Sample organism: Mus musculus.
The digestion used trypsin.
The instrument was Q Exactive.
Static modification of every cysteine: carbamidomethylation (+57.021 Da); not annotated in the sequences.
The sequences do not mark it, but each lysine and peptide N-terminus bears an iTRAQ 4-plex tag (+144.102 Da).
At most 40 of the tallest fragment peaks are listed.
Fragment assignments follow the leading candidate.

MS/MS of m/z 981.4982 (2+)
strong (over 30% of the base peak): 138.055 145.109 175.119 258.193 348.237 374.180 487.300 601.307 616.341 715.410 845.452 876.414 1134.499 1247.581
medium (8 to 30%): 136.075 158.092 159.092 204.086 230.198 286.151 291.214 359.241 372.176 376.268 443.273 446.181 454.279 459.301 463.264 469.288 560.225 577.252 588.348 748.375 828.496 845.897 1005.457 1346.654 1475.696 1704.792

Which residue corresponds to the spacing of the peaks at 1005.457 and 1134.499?
Peak-to-peak difference 129.042; matches glutamate (E), residue mass 129.043.

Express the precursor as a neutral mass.
First m/z − 1.00728, then × 2: 1960.982 Da.

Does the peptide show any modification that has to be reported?
No, nothing to report.

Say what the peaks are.
175.119,y1
577.252,y4
876.414,y6
1005.457,y7
1134.499,y8
1247.581,y9
1346.654,y10
1475.696,y11
1704.792,y13
258.193,b1
359.241,b2
487.300,b3
616.341,b4
715.410,b5
828.496,b6
158.092,y1-NH3
286.151,y2-NH3
446.181,y3-NH3
560.225,y4-NH3
469.288,b3-H2O
230.198,a1
459.301,a3
588.348,a4
372.176,internal LEE
159.092,Imm-W
145.109,intact tag

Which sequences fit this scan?
LTQEVLEEWLNCQR
ID confidence: confident

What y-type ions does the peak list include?
y1, y4, y6, y7, y8, y9, y10, y11 and y13.